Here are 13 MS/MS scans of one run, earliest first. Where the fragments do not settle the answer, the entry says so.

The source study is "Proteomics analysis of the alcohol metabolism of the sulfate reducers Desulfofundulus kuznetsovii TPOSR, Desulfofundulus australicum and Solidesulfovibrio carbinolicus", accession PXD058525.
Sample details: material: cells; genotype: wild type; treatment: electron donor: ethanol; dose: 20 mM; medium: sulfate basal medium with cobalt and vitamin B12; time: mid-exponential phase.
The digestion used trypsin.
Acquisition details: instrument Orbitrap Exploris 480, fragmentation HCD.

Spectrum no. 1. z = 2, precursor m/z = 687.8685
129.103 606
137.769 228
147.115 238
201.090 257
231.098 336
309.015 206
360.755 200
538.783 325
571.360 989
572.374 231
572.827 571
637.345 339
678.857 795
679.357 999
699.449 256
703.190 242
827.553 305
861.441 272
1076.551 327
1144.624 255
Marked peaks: {"y5": 571.360, "y6": 699.449, "y7": 827.553, "y10": 1144.624, "y10^2": 572.827, "y11^2": 637.345, "b2": 231.098, "prec-H2O^2": 678.857, "prec-NH3^2": 679.357}
First choice: TESDDKKPIVSR, high
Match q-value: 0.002
Protein: Transcription antitermination protein NusB (nusB, A0A4P6HS89)
Stretches of unproven order: S3-D5, P8-R12

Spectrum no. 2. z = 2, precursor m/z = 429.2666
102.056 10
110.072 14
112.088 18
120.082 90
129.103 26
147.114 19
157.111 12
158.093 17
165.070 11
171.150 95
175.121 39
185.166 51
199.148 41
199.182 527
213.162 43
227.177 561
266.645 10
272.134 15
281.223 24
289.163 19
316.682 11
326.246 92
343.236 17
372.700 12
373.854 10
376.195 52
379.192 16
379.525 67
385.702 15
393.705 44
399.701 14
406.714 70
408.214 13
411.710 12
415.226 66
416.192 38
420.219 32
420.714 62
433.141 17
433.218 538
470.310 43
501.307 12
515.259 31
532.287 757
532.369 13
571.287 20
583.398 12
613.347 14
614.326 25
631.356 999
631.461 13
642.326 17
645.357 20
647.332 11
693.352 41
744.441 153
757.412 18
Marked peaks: {"y1": 175.121, "y3": 289.163, "y4": 376.195, "y5": 433.218, "y6": 532.287, "y6^2": 266.645, "y7": 631.356, "y8": 744.441, "b2": 227.177, "b3": 326.246, "y1-H2O": 157.111, "y1-NH3": 158.093, "y3-NH3": 272.134, "y5-NH3": 416.192, "y6-NH3": 515.259, "y7-H2O": 613.347, "y7-NH3": 614.326, "a2": 199.182, "internal LV-CO": 185.166, "internal LV": 213.162, "immonium R-NH3": 112.088}
First choice: ILVVGSGGR, very high
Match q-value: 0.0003
Protein: Phosphoribosylamine--glycine ligase (purD, A0A4V0YQQ2)
Stretches of unproven order: none

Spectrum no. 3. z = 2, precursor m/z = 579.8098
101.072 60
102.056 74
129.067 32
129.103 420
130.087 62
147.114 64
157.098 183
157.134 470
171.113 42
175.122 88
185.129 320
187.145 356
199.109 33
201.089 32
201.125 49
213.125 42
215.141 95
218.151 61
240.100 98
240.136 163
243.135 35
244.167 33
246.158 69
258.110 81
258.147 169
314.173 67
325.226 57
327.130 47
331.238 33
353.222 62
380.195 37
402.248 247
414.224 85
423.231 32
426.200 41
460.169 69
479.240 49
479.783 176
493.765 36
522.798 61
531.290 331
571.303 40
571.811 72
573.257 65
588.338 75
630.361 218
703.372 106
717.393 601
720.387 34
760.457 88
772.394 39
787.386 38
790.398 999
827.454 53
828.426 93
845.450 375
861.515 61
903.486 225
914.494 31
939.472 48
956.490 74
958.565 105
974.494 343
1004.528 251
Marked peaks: {"y1": 175.122, "y2": 246.158, "y4": 402.248, "y5": 531.290, "y6": 630.361, "y7": 717.393, "y8": 845.450, "y8^2": 423.231, "y9": 974.494, "b2": 185.129, "b3": 314.173, "y8-NH3": 828.426, "y8-H2O^2": 414.224, "y9-H2O": 956.490, "y9-NH3^2": 479.240, "a2": 157.134, "prec-NH3^2": 571.303, "internal GV-CO": 129.103, "internal GV": 157.098, "internal VA": 171.113, "internal LE-CO": 215.141, "internal EQ-H2O": 240.100, "internal LE": 243.135, "internal EQ": 258.110, "immonium Q": 101.072, "immonium E": 102.056}
First choice: ALEQSVEGVAR, high
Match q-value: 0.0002
Protein: histidine kinase (C3Y92_03250, A0A4P6HKB7)
Stretches of unproven order: A1-L2, G8-V9

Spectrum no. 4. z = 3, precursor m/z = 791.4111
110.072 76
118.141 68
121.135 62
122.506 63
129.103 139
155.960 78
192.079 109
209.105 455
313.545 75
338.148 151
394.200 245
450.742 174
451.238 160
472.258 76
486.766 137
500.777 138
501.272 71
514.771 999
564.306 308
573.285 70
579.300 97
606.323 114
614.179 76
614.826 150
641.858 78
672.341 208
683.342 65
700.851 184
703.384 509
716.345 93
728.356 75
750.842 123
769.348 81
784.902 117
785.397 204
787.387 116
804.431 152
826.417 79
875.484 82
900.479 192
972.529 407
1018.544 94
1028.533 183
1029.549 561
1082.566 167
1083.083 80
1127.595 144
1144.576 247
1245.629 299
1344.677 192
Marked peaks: {"y5": 606.323, "y6": 703.384, "y7": 804.431, "y8": 875.484, "y9": 972.529, "y9^2": 486.766, "y10": 1029.549, "y11": 1144.576, "y12": 1245.629, "y13": 1344.677, "y20^2": 1082.566, "b2": 209.105, "b3": 338.148, "b4": 451.238, "b5": 579.300, "b6": 716.345, "b7": 787.387, "b7^2": 394.200, "b8": 900.479, "b8^2": 450.742, "b9": 1028.533, "b9^2": 514.771, "b10": 1127.595, "b10^2": 564.306, "b11^2": 614.826, "b12^2": 672.341, "b13^2": 700.851, "b15^2": 784.902, "y1-H2O": 129.103, "y14-NH3^2": 728.356, "b16-H2O^2": 826.417, "prec-H2O^3": 785.397, "immonium H": 110.072}
First choice: AHELQHALQVTDGPATPAEMKK, very high
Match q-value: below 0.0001
Protein: ATPase (C3Y92_05965, A0A4P6HI36)
Stretches of unproven order: A1-H2, A18-K22

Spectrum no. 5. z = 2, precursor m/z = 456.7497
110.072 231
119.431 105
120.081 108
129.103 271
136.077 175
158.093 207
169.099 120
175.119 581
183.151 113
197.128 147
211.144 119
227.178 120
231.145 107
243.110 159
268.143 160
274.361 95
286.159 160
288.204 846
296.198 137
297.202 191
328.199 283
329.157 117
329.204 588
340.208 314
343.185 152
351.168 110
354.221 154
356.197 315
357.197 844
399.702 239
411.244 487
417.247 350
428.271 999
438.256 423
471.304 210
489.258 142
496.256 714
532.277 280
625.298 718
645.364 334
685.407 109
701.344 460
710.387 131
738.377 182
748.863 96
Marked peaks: {"y1": 175.119, "y2": 288.204, "y3": 417.247, "y4": 532.277, "y5": 645.364, "b2": 268.143, "b4": 496.256, "b5": 625.298, "b6": 738.377, "y1-NH3": 158.093, "a6": 710.387}
First choice: [-17.0265]-QRIDELR, very high
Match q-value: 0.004
Protein: DegT/DnrJ/EryC1/StrS family aminotransferase (C3Y92_20070, A0A4P6HR03)
Stretches of unproven order: Q1-R2

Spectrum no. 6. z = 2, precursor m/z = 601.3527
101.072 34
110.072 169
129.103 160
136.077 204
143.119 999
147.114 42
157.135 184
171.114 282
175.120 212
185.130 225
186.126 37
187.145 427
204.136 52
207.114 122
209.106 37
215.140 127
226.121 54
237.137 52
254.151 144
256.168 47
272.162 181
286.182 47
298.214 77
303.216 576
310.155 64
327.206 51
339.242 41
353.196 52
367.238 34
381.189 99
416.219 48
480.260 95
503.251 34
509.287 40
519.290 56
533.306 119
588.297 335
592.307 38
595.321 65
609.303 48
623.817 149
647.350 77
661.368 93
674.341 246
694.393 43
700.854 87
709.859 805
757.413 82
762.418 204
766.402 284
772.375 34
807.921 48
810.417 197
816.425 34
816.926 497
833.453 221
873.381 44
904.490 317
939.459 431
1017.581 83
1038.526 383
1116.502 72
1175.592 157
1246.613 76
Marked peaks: {"y1": 175.120, "y5": 533.306, "y6": 661.368, "y7": 762.418, "y8": 833.453, "y9": 904.490, "y10": 1017.581, "y10^2": 509.287, "b2": 185.130, "b3": 298.214, "y8-NH3": 816.425, "a2": 157.135, "immonium Q": 101.072}
First choice: LAIAATQGVTTR, very high
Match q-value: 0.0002
Protein: Dehydrogenase (C3Y92_11375, A0A4P6HR96)
Stretches of unproven order: L1-A2, G8-T11
Another precursor seems to contribute: GITIATAHVEYQTDKR, 3+, precursor 601.65. Ions: b2 171.114, b3 272.162, y2 303.216, y4 519.290, y5 647.350, y6 810.417, y7 939.459, y8 1038.526, y9 1175.592

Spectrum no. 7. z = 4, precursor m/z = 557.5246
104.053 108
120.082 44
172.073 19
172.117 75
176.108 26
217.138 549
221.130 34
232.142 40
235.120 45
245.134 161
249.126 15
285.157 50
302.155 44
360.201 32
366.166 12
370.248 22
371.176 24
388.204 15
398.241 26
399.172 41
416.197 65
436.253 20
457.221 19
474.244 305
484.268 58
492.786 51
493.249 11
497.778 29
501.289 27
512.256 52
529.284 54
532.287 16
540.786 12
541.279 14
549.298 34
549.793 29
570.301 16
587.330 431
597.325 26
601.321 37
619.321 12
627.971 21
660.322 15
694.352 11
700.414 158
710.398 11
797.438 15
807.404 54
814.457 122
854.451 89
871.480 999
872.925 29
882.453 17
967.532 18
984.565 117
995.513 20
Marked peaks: {"y4": 532.287, "y5": 619.321, "y10^2": 601.321, "y12^2": 694.352, "y14^2": 807.404, "y15^2": 872.925, "y16^3": 627.971, "y17^3": 660.322, "b2": 249.126, "a2": 221.130, "immonium M": 104.053, "immonium F": 120.082}
First choice: FTPHMPEADLRSPESPYPR, high
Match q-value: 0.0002
Protein: Pyruvate carboxylase (C3Y92_12890, A0A4P6HN69)
Stretches of unproven order: F1-T2, P6-E7, A8-D9, L10-E14, P16-R19
Another precursor seems to contribute: MLGNLINQGR, 2+, precursor 558.31. Ions: y2 232.142, b2 245.134, b3 302.155, y3 360.201, b4 416.197, y4 474.244, b5 529.284, y5 587.330, y6 700.414, y7 814.457, y8 871.480, y9 984.565

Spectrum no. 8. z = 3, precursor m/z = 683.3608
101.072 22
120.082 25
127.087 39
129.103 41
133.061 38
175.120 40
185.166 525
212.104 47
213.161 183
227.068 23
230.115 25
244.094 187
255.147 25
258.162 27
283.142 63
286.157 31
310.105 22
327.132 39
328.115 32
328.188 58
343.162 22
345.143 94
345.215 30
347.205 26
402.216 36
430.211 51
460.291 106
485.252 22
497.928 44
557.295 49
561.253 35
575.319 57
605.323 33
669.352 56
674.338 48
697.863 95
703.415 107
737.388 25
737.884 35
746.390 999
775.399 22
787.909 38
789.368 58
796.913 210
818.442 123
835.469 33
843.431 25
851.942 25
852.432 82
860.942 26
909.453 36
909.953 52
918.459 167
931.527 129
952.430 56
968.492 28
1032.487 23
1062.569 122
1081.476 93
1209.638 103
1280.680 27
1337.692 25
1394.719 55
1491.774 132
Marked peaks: {"y1": 175.120, "y3": 347.205, "y4": 460.291, "y5": 575.319, "y6": 703.415, "y7": 818.442, "y8": 931.527, "y9": 1062.569, "y10": 1209.638, "y10^2": 605.323, "y11": 1280.680, "y12": 1337.692, "y12^2": 669.352, "y13": 1394.719, "y13^2": 697.863, "y14": 1491.774, "y14^2": 746.390, "y15^2": 796.913, "y16^2": 860.942, "y17^2": 918.459, "b2": 213.161, "b3": 328.188, "b5": 557.295, "y15-H2O^2": 787.909, "y16-H2O^2": 851.942, "y16-NH3^2": 852.432, "y17-H2O^2": 909.453, "b10-H2O": 968.492, "a2": 185.166, "internal PGG": 212.104, "internal QT": 230.115, "internal DQ": 244.094, "internal PGGA": 283.142, "internal DQT-H2O": 327.132, "internal VDQ": 343.162, "internal DQT": 345.143, "internal PGGAF": 430.211, "internal PGGAFM": 561.253, "immonium Q": 101.072, "immonium F": 120.082, "y17-H2O^2 isotope": 909.953}
First choice: LVDQTPGGAFMLDKDLATR, very high
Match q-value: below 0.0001
Protein: Ferritin (C3Y92_07995, A0A4P6HJX0)
Stretches of unproven order: L1-V2, A17-T18
Another precursor seems to contribute: VWEYDANGWAR, 2+, precursor 683.82. Ions: b2 286.157, y6 674.338, y7 789.368, y8 952.430, y9 1081.476

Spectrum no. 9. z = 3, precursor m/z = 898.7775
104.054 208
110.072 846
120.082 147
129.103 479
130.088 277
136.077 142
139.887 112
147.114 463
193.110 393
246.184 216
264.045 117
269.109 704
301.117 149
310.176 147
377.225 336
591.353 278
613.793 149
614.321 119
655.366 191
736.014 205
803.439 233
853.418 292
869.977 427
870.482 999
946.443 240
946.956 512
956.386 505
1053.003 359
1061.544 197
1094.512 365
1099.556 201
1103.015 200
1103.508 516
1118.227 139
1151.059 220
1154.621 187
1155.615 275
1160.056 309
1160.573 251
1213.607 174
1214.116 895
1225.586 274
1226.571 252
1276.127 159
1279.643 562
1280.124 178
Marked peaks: {"y1": 147.114, "y2": 246.184, "y3": 377.225, "y5": 591.353, "y7": 803.439, "y14^2": 869.977, "y20^2": 1213.607, "b2": 269.109, "b8": 956.386, "b10": 1225.586, "b14^2": 853.418, "b15^2": 946.443, "b18^2": 1103.015, "y1-H2O": 129.103, "y1-NH3": 130.088, "b18-NH3^2": 1094.512, "b19-NH3^2": 1151.059, "immonium M": 104.054, "immonium H": 110.072, "immonium F": 120.082, "b18^2 isotope": 1103.508}
First choice: HMGEEKEDIRVFSFWPDTIMVK, high
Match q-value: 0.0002
Protein: Glutamate synthase (C3Y92_19820, A0A4P6HPY1)
Stretches of unproven order: H1-M2, G3-D8, I9-R10, V11-F14, P16-D17

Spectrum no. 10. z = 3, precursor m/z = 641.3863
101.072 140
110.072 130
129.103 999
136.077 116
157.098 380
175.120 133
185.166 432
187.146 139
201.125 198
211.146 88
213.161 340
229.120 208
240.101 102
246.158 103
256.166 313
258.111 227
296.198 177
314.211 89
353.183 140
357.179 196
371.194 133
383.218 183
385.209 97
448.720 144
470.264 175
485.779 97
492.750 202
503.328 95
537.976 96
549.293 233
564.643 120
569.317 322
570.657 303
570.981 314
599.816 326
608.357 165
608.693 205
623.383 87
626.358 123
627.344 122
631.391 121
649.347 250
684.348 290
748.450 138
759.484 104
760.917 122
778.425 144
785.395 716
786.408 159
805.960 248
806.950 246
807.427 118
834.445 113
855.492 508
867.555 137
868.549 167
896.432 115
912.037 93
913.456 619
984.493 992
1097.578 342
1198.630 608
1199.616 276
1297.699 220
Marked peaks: {"y1": 175.120, "y4": 503.328, "y5": 631.391, "y6": 759.484, "y10^2": 623.383, "y12^2": 748.450, "y13^2": 805.960, "y14^2": 855.492, "y15^2": 912.037, "y15^3": 608.357, "b2": 213.161, "a2": 185.166, "immonium Q": 101.072, "immonium H": 110.072, "y15^3 isotope": 608.693}
First choice: VLVDHLLELMKQSIKR, very high
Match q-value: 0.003
Protein: Integration host factor subunit alpha (C3Y92_00740, A0A4P6HFG9)
Stretches of unproven order: H5-L6, L7-M10, S13-K15
Another precursor seems to contribute: GVVEQLVTLAQTDSVHAR, 3+, precursor 641.69. Ions: b2 157.098, y2 246.158, b3 256.166, y3 383.218, b4 385.209, y5 569.317, b6 626.358, y6 684.348, y7 785.395, y8 913.456, y9 984.493, y10 1097.578, y11 1198.630, y12 1297.699

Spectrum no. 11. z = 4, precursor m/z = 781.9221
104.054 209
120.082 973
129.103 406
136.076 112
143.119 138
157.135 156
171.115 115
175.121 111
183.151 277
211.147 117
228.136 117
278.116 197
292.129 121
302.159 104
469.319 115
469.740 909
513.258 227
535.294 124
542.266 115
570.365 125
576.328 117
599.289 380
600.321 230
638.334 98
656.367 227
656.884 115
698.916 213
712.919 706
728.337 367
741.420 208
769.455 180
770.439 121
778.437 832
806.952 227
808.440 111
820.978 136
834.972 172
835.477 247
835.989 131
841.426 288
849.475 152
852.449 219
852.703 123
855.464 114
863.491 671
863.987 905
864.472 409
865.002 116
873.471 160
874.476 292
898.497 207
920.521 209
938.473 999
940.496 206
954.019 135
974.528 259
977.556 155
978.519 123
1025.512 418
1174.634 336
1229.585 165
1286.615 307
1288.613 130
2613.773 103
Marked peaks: {"y4": 542.266, "y5": 599.289, "y6": 728.337, "y7": 841.426, "y8": 938.473, "y8^2": 469.740, "y9": 1025.512, "y9^2": 513.258, "y11": 1229.585, "y12": 1286.615, "y24^3": 852.449, "b4": 469.319, "b5": 570.365, "b7": 769.455, "b8": 898.497, "b12^2": 656.367, "b13^2": 712.919, "b14^2": 778.437, "b15^2": 834.972, "b16^2": 863.491, "y1-H2O": 129.103, "y5-CH4SO": 535.294, "y8-CH4SO": 874.476, "b2-NH3": 211.147, "internal IG-CO": 143.119, "internal IG": 171.115, "internal VQ": 228.136, "internal GFS": 292.129, "immonium M": 104.054, "immonium F": 120.082, "b15^2 isotope": 835.477, "b16^2 isotope": 863.987}
First choice: KVQITAQEKGDLIMIGIGGFSPLEGFM[+15.9949]TK, very high
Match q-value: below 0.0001
Protein: sulfate adenylyltransferase (sat, A0A4P6HMC6)
Stretches of unproven order: K1-I4, A6-Q7, K9-L12, G19-F20, F26-K29

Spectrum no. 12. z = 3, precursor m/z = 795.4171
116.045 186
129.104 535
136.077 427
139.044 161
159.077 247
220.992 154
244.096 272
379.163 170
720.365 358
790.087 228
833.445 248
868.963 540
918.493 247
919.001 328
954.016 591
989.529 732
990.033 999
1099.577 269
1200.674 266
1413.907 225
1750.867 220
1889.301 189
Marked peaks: {"y12^2": 720.365, "y14^2": 833.445, "y15^2": 868.963, "y16^2": 918.493, "y17^2": 954.016, "y18^2": 989.529, "y20^2": 1099.577, "b3": 244.096, "a2": 159.077, "immonium Y": 136.077, "y16^2 isotope": 919.001, "y18^2 isotope": 990.033}
First choice: DAGYAAVALLGARPLMEEAFYR, high
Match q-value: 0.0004
Protein: Aspartate/glutamate racemase (C3Y92_00705, A0A4P6HFW8)
Stretches of unproven order: D1-A2, G11-R22

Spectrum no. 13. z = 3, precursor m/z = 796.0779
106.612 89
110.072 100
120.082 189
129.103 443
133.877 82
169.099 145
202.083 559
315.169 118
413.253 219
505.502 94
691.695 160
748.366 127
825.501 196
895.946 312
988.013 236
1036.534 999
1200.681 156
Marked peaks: {"y15^2": 895.946, "y17^2": 988.013, "y18^2": 1036.534, "b2": 202.083, "b3": 315.169, "internal PA": 169.099, "immonium F": 120.082}
First choice: SNIPAISEYIFSRVDADFVSR, low